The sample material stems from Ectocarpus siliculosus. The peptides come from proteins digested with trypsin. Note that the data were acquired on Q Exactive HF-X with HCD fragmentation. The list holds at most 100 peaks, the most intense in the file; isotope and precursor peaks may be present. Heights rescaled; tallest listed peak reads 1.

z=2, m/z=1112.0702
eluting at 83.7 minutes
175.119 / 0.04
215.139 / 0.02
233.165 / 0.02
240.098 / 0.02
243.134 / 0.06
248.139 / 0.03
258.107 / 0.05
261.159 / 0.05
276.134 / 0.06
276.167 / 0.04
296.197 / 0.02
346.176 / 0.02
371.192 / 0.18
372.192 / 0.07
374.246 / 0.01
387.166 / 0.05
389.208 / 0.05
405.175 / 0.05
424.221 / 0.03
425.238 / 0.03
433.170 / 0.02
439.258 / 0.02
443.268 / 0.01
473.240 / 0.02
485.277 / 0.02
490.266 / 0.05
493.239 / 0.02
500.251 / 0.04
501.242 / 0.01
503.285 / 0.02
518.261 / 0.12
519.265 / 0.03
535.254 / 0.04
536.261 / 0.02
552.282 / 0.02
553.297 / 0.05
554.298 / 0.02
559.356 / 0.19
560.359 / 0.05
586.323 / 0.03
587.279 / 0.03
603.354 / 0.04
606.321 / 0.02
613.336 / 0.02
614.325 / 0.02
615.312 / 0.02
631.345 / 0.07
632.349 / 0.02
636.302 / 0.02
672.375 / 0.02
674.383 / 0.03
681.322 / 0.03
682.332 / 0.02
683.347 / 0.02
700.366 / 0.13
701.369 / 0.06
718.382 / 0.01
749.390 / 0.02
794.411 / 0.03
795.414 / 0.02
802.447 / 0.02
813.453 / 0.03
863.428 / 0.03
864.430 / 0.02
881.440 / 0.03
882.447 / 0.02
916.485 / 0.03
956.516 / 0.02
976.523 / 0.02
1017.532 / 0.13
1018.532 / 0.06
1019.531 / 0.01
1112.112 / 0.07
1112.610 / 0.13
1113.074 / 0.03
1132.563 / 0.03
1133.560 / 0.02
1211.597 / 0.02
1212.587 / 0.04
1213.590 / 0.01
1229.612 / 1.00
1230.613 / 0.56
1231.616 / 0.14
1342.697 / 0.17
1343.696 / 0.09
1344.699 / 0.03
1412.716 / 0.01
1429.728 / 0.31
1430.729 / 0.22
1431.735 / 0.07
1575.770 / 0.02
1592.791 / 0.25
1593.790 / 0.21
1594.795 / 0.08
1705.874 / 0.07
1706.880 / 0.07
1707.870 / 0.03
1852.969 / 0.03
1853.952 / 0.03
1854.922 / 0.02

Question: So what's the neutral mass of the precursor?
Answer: Result 2222.126 Da; calc: (m/z − 1.00728) × 2.

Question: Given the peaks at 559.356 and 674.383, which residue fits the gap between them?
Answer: A residue mass of 115.027, that of aspartate (D), matches the observed gap of 115.027.

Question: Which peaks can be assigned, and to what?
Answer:
1229.612,y11
1230.613,y11 13C
1429.728,y13
1592.791,y14
1430.729,y13 13C
1593.790,y14 13C
559.356,y5
371.192,b3
1342.697,y12
1231.616,y11 13C2
1017.532,y9
518.261,b4
1343.696,y12 13C
1594.795,y14 13C2
1705.874,y15
631.345,b5
372.192,b3 13C
1706.880,y15 13C
1431.735,y13 13C2
1018.532,y9 13C
243.134,b2
276.134,internal-QF
387.166,internal-EQF-H2O
490.266,a4
258.107,internal-EQ
560.359,y5 13C
405.175,internal-EQF
261.159,internal-FL
603.354,a5
276.167,y2
175.119,y1
500.251,b4-H2O
1212.587,y11-NH3
519.265,b4 13C
1132.563,y10
863.428,b7-H2O
424.221,internal-FLY
794.411,b6
881.440,b7
1707.870,y15 13C2
916.485,y8
1344.699,y12 13C2
248.139,internal-QF-CO
674.383,y6
1211.597,y11-H2O
215.139,a2
632.349,b5 13C
615.312,y11^2
976.523,b8-H2O
864.430,b7-H2O 13C
240.098,internal-EQ-H2O
802.447,y7
1575.770,y14-NH3
233.165,internal-FL-CO
552.282,internal-QFLY
1133.560,y10 13C
882.447,b7 13C
795.414,b6 13C
613.336,b5-H2O
1213.590,y11-NH3 13C
1019.531,y9 13C2

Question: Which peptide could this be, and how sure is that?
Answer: LEQFLYSLPDTNQDGLITR [confident]